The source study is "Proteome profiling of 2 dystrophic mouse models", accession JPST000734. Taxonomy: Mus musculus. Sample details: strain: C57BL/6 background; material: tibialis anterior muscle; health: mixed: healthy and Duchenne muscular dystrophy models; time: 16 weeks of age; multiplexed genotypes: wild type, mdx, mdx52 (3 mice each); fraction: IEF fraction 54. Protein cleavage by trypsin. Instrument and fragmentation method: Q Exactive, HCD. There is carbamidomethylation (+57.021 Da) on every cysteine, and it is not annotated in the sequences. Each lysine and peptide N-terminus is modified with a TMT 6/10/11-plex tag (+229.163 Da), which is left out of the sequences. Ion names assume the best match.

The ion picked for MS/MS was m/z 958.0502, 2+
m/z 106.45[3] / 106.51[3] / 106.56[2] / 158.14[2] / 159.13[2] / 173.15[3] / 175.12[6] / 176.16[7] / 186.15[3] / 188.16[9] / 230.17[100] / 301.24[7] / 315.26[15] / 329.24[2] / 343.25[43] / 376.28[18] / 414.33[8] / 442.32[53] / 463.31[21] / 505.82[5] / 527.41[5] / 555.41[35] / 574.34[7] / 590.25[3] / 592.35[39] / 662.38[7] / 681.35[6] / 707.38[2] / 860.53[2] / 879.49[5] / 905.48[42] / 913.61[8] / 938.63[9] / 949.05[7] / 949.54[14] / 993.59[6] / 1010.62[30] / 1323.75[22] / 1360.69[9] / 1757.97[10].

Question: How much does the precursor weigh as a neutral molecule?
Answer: With 1.00728 as the proton mass, (m/z − 1.00728) × 2 = 1914.086 Da.

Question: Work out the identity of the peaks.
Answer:
y1+ +K 376.28
y2+ +S 463.31
y3+ +E 592.35
y4+ +D 707.38
y6+ +PT 905.48
y10+ 1360.69
b1+ +L 343.25
b2+ +V 442.32
b3+ +I 555.41
b7+ 1010.62
b7++ 505.82
b10+ +PTD 1323.75
b10++ 662.38
y3-H2O+ 574.34
b7-NH3+ 993.59
a1+ 315.26
a2+ 414.33
a3+ 527.41
parent-H2O++ 949.05
parent-NH3++ 949.54
intact tag 230.17

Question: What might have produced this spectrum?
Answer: LVIPSRDPTDESK (prob. 99%)

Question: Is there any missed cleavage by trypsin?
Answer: missed=1; after R6.